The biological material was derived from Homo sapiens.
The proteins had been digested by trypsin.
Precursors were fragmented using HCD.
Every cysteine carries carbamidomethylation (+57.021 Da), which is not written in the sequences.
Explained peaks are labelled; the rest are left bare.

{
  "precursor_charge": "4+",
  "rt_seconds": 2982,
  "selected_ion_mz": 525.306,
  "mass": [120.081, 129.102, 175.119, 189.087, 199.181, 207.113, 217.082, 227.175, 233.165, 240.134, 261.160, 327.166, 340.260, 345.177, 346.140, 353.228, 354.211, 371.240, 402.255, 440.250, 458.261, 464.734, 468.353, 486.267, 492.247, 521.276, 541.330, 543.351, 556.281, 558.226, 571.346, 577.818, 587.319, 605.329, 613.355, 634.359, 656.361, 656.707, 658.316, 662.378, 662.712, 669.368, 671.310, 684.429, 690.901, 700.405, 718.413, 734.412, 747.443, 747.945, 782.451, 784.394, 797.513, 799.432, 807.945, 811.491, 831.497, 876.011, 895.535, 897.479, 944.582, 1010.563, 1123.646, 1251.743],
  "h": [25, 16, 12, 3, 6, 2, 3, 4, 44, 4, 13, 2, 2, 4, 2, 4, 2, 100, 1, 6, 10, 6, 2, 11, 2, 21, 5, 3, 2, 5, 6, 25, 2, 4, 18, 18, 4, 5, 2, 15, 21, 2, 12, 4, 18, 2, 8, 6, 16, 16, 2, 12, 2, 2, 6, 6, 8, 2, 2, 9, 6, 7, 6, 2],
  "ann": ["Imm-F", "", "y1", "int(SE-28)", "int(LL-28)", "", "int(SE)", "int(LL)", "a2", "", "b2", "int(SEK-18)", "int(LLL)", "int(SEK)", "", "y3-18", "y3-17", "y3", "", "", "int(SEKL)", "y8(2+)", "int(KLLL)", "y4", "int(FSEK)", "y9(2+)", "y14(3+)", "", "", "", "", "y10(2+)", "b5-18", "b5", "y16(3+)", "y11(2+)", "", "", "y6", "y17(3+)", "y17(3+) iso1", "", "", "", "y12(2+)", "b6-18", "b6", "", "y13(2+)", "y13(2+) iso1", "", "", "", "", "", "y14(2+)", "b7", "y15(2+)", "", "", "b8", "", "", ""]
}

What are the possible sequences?
IFSEKLLLLLNRGDDPVR
Assignment confidence: 99%

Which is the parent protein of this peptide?
NCK-interacting protein with SH3 domain (NCKIPSD, Q9NZQ3), residues 585 to 602.

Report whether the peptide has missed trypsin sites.
Uncut after K5 and R12; total 2.

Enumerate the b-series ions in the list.
b2, b5, b6, b7 and b8.

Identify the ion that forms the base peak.
The annotation at m/z 371.240 is y3, which stands for the last 3 residues (PVR), charge 1+.